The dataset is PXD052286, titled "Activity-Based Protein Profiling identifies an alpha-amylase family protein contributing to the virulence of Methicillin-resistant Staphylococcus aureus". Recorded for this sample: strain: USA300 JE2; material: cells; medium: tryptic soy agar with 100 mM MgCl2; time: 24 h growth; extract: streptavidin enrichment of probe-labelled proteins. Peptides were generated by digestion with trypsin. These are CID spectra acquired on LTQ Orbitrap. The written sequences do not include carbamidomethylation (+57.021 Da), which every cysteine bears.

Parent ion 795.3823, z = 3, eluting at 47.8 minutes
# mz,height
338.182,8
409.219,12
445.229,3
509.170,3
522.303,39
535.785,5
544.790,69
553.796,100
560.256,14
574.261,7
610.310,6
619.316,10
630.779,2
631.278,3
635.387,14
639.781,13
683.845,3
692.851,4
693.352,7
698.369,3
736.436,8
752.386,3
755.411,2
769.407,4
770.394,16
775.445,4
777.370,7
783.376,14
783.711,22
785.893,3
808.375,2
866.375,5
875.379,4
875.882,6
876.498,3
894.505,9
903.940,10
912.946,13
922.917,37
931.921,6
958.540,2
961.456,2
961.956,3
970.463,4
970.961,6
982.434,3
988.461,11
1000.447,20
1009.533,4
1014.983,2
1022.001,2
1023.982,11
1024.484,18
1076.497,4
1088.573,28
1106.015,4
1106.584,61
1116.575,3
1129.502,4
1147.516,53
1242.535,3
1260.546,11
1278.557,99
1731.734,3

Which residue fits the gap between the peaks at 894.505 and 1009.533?
A residue mass of 115.027, that of aspartate (D), matches the observed gap of 115.028.

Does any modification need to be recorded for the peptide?
Yes, it has deamidation on N8.

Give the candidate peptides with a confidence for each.
ITTEDPLN[+0.9840]DFMPDTGTIIAYR (95%)

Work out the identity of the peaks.
338.182 = y2, 409.219 = y3, 522.303 = y4, 635.387 = y5, 736.436 = y6, 894.505 = y8, 1009.533 = y9, 1106.584 = y10, 553.796 = y10^2, 619.316 = y11^2, 692.851 = y12^2, 912.946 = y16^2, 970.463 = y17^2, 445.229 = b4, 560.256 = b5, 770.394 = b7, 1000.447 = b9, 1147.516 = b10, 1278.557 = b11, 775.445 = y7-18, 876.498 = y8-18, 1088.573 = y10-18, 544.790 = y10-18^2, 610.310 = y11-18^2, 683.845 = y12-18^2, 903.940 = y16-18^2, 961.456 = y17-18^2, 1076.497 = y19-18^2, 752.386 = b7-18, 982.434 = b9-18, 1129.502 = b10-18, 1260.546 = b11-18, 1731.734 = b16-18, 509.170 = internal N[+0.9840]DFM, 693.352 = y12^2 iso1, 961.956 = y17-18^2 iso1, 970.961 = y17^2 iso1

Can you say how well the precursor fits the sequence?
The calculated value is m/z 795.3824, and the resulting error is -0.1 ppm.

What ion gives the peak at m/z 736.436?
Assignment for m/z 736.436: y6, i.e. the last 6 residues (TIIAYR), charge 1+.